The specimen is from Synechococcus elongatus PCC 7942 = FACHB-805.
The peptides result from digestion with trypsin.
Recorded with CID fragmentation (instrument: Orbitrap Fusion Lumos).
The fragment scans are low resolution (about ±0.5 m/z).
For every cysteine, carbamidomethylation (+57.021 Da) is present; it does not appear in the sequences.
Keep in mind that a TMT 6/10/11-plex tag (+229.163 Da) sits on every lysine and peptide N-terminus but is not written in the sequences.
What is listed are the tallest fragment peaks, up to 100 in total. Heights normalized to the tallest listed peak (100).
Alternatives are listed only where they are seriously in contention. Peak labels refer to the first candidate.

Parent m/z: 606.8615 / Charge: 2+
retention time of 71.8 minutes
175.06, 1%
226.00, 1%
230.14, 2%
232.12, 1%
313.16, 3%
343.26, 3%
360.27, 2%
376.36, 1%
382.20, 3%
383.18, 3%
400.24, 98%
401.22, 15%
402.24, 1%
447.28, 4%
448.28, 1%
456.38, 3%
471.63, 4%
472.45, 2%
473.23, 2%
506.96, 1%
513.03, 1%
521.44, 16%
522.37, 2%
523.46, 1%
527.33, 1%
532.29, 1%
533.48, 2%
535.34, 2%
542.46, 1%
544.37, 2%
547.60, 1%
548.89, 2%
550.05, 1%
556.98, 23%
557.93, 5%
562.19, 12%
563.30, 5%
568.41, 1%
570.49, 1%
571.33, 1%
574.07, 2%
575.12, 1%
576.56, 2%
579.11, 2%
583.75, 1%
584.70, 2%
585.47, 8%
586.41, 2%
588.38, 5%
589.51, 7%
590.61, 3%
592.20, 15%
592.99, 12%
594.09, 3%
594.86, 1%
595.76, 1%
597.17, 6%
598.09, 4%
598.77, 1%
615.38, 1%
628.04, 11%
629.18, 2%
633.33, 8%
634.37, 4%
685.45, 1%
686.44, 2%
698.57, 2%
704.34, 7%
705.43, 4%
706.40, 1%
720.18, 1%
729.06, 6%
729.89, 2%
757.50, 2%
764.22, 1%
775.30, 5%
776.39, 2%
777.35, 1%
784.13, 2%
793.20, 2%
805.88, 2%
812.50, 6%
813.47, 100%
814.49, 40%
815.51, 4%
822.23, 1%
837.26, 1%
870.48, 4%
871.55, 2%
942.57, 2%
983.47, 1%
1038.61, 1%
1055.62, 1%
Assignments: {"343.26": "b1+", "382.20": "y3-H2O+", "400.24": "y3+", "401.22": "y3+ 13C", "456.38": "b2+", "585.47": "b3+", "586.41": "b3+ 13C", "757.50": "y6+", "813.47": "b5+", "814.49": "b5+ 13C", "870.48": "y7+", "871.55": "y7+ 13C"}
Best hit: ILEIDPQR
How sure: 99%
PTMs: only the fixed ones | Formula: C51[13C]4H94N13[15N]O16 | Mass error: +0.6 ppm | Share of listed intensity explained: 52% | Bond coverage: 4 of 7 | Residues the ladder does not order: I4-D5, P6-R8